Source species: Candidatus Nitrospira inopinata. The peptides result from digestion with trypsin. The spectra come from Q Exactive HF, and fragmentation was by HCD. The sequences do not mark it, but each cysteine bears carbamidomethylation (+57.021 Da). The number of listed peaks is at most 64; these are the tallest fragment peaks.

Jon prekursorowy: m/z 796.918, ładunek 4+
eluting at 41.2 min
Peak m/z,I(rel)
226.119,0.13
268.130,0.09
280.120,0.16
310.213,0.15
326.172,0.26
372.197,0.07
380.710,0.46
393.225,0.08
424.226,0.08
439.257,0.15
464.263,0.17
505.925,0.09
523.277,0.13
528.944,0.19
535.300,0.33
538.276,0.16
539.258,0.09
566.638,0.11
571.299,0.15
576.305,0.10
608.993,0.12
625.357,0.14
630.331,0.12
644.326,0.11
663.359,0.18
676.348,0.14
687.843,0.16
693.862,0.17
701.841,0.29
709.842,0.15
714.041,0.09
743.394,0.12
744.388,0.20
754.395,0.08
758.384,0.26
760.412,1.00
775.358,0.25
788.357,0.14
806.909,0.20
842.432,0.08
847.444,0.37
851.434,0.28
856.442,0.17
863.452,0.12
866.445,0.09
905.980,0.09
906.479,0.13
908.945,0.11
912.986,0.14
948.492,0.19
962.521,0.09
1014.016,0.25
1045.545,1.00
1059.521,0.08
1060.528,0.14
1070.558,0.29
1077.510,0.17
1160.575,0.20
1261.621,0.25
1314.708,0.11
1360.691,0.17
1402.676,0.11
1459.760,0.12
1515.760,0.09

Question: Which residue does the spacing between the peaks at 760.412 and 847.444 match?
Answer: A difference of 87.032 is observed; it matches serine (S), residue mass 87.032.

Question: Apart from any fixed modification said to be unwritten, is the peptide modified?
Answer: No modification to report.

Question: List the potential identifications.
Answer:
- IPIDPAIREGGDSGHPIVVTDPTSPQAAAFR | 98%

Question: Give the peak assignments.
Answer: y3+ at 393.225, y4+ at 464.263, y5+ at 535.300, y6+ at 663.359, y7+ at 760.412, y7++ at 380.710, y8+ at 847.444, y8++ at 424.226, y9+ at 948.492, y10+ at 1045.545, y10++ at 523.277, y11+ at 1160.575, y12+ at 1261.621, y13+ at 1360.691, y14+ at 1459.760, y29++++ at 744.388, b4+ at 439.257, b15+ at 1515.760, b15++ at 758.384, b15+++ at 505.925, b16++ at 806.909, b16+++ at 538.276, b17++ at 863.452, b18++ at 912.986, b18+++ at 608.993, b19++ at 962.521, b21++ at 1070.558, b21+++ at 714.041, y7-NH3++ at 372.197, internal PQ at 226.119, internal PIV at 310.213, internal PID at 326.172, internal PIVVTD at 625.357